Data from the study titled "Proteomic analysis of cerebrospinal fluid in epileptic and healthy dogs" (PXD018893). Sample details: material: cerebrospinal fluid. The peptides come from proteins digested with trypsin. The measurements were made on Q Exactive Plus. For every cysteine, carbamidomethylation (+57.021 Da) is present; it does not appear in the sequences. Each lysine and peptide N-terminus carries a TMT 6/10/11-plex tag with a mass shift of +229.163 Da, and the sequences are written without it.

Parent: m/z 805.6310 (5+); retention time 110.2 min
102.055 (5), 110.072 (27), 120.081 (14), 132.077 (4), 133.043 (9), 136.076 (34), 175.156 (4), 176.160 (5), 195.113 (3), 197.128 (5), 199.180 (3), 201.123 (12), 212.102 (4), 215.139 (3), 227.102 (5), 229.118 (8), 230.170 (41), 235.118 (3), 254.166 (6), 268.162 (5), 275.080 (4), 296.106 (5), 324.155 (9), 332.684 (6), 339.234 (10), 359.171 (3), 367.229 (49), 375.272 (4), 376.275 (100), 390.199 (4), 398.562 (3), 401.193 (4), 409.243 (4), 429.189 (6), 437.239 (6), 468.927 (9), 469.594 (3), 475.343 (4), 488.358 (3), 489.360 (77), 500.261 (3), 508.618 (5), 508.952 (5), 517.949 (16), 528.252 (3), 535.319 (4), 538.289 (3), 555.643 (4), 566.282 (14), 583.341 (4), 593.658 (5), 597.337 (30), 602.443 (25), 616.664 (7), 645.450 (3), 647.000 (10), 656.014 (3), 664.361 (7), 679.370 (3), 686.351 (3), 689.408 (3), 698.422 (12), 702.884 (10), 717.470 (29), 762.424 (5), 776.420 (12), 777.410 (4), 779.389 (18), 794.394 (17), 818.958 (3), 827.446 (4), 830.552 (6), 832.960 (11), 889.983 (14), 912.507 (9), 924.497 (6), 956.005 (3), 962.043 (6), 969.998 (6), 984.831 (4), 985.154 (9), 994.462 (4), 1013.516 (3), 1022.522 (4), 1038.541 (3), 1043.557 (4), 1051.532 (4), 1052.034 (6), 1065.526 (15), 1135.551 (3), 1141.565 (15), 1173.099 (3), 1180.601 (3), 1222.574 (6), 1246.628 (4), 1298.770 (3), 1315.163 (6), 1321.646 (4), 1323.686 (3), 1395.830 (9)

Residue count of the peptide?
29 residues.

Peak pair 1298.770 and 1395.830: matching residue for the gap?
Peak-to-peak difference 97.060; matches proline (P), residue mass 97.053.

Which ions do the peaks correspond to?
y1 +K: 376.275
y2 +L: 489.360
y3 +L: 602.443
y4 +D: 717.470
y5 +I: 830.552
y9: 1298.770
y10 +P: 1395.830
y10^2+: 698.422
y14^2+: 912.507
y15^2+ +V: 962.043
y18^2+ +NCY: 1180.601
b1 +H: 367.229
b3 +PA: 535.319
b3^2+: 268.162
b4 +E: 664.361
b4^2+: 332.684
b5 +N(deam): 779.389
b5^2+: 390.199
b7^2+ +GK: 597.337
b7^3+: 398.562
b9^2+ +PN: 702.884
b9^3+: 468.927
b10^2+ +F: 776.420
b10^3+: 517.949
b11^2+ +L: 832.960
b11^3+: 555.643
b12^2+ +N: 889.983
b12^3+: 593.658
b13^2+ +C: 969.998
b13^3+: 647.000
b14^2+ +Y: 1051.532
b17^2+ +VSG: 1173.099
b18^2+ +F: 1246.628
b19^2+ +H: 1315.163
b22^3+ +PPE: 984.831
b23^3+ +I: 1022.522
b24^3+ +E: 1065.526
b26^3+ +ID: 1141.565
y10-H2O^2+: 689.408
a1: 339.234
int(PP): 195.113
int(ID-CO): 201.123
int(PN): 212.102
int(PE): 227.102
int(ID): 229.118
int(HP): 235.118
int(NC): 275.080
int(PPE): 324.155
int(PNF): 359.171
int(SGFH): 429.189
int(PPEI): 437.239
int(PPEIE): 566.282
int(PPEIEI): 679.370
int(PAEN(deam)GK): 827.446
Imm-E: 102.055
Imm-H: 110.072
Imm-F: 120.081
Imm-C(cam): 133.043
Imm-Y: 136.076
intact tag: 230.170
b14^2+ isotope: 1052.034

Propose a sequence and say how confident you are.
1. HPAEN(deam)GKPNFLNCYVSGFHPPEIEIDLLK, 0.99

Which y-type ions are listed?
y1, y2, y3, y4, y5, y9, y10, y14, y15 and y18.